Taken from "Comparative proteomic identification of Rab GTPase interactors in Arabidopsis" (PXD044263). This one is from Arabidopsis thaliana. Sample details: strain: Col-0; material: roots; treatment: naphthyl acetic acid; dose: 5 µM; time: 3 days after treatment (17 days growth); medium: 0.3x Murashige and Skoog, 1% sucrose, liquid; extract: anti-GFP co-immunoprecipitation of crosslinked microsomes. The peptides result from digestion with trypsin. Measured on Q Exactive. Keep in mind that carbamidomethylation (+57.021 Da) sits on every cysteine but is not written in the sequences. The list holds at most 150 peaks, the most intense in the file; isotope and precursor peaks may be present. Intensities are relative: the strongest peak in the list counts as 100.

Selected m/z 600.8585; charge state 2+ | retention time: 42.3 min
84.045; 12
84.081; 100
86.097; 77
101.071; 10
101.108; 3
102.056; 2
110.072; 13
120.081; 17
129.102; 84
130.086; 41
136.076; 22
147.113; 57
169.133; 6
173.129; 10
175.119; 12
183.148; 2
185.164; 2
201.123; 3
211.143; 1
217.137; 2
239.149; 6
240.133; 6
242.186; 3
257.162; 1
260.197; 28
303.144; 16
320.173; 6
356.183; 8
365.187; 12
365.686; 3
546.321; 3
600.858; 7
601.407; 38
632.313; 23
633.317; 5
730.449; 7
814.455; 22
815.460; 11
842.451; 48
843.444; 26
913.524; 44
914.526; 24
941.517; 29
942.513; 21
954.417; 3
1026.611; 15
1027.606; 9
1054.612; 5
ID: YRPNTPLVLK (firm, 99%)
Chemical formula: C56H93N15O14 | Calculated mass: 1199.7026 Da | Mass error: -0.2 ppm | Bonds covered: 6 of 9 | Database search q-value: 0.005 | Measured neutral mass: 1199.702 Da
Peak assignments:
  84.081 imm K-17
  129.102 y1-18
  86.097 imm L/I
  147.113 y1
  842.451 b7
  913.524 a8
  130.086 y1-17
  941.517 b8
  260.197 y2
  914.526 a8+i
  632.313 b5
  814.455 a7
  136.076 imm Y
  942.513 b8+i
  303.144 b2-17
  1026.611 a9
  365.187 b6^2
  815.460 a7+i
  1027.606 a9+i
  356.183 b6-18^2
  600.858 prec^2
  320.173 b2
  633.317 b5+i
  1054.612 b9
  101.108 imm K
  365.686 b6^2+i
  242.186 y2-18
  183.148 int PL-28
  211.143 int PL